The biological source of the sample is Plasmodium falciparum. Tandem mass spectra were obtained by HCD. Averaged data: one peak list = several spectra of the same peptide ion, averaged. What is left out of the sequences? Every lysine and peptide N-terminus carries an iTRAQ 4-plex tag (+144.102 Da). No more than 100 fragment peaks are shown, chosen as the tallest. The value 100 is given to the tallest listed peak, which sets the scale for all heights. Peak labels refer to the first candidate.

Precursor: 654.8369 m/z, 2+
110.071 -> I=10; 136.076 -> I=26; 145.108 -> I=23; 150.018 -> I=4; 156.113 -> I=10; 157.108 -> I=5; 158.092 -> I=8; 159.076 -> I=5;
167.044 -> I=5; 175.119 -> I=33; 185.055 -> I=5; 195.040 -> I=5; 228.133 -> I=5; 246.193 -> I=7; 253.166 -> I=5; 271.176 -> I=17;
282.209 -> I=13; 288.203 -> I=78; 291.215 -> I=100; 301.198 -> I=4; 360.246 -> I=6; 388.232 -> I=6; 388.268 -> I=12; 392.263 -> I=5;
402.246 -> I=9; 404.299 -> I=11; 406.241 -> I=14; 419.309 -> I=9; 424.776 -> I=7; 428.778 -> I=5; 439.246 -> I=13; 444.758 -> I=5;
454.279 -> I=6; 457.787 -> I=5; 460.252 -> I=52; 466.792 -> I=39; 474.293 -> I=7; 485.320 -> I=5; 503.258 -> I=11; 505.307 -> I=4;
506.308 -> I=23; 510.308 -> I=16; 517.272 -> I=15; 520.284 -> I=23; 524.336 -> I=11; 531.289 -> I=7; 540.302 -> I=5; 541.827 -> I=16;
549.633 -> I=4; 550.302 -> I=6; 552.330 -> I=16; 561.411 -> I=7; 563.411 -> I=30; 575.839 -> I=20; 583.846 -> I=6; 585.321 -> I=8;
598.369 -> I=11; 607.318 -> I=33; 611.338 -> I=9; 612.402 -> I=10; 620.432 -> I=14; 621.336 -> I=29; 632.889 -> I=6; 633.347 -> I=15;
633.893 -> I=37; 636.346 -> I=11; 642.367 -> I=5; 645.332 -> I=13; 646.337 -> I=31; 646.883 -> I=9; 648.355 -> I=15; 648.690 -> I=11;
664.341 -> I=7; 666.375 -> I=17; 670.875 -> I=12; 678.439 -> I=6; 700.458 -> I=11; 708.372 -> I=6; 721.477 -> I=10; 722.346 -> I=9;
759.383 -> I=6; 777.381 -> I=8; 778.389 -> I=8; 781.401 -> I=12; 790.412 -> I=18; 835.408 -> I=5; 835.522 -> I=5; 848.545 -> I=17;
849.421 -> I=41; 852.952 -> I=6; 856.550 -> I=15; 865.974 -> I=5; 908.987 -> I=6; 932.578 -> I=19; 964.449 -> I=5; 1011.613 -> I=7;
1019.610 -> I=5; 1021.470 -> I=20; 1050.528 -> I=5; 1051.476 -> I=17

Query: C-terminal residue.
R = arginine.

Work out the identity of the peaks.
145.108: tag ion
157.108: y1-H2O
158.092: y1-NH3
175.119: y1
271.176: y2-NH3
288.203: y2
460.252: b3
517.272: b4
531.289: y5
636.346: a5
645.332: y6
664.341: b5
778.389: b6
835.408: b7
849.421: y8
964.449: y9
1021.470: b9
1051.476: y10

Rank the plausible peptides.
1. LSDGFNGADLR (secure, 99%)